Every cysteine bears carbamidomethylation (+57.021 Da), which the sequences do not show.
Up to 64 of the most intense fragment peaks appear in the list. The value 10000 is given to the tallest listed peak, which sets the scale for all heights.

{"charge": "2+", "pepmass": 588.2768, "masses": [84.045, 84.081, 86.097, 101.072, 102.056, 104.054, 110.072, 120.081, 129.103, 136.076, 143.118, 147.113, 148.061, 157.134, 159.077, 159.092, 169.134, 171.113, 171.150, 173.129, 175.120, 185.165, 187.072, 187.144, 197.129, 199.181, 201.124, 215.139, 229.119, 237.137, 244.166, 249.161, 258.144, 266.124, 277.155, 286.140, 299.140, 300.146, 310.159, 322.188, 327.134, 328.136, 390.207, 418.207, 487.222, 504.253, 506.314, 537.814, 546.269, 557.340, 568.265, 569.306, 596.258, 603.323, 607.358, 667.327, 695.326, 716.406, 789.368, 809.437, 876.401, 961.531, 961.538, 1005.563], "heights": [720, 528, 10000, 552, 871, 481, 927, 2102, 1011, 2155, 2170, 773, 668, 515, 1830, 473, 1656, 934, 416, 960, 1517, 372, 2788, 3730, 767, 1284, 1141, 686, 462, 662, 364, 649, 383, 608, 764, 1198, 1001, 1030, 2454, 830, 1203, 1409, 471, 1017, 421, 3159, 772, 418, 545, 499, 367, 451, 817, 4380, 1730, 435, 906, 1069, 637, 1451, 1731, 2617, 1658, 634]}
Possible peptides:
* DALSGWGAHVY (likely)
Precursor neutral mass: 1174.539 Da
Assignments: 86.097 = L/I immonium; 110.072 = H immonium; 136.076 = Y immonium; 159.077 = a2+; 159.092 = W immonium; 187.072 = b2+; 258.144 = int(LSG); 266.124 = int(GAH); 418.207 = y3+; 546.269 = y5+; 789.368 = y7+; 876.401 = y8+

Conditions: Organism: Sordaria macrospora. Sample details: material: mycelium; medium: Sordaria Westergaard's medium with 50 nM biotin and 40 mg/L arginine; time: 4 days growth; treatment: biotin boost 10 µM, 30 min; extract: biotin affinity purification (Strep-Tactin). The protein sample was treated with trypsin for digestion. Instrument | Q Exactive HF. Fragment peaks have been charge-reduced to 1+ wherever their charge could be determined.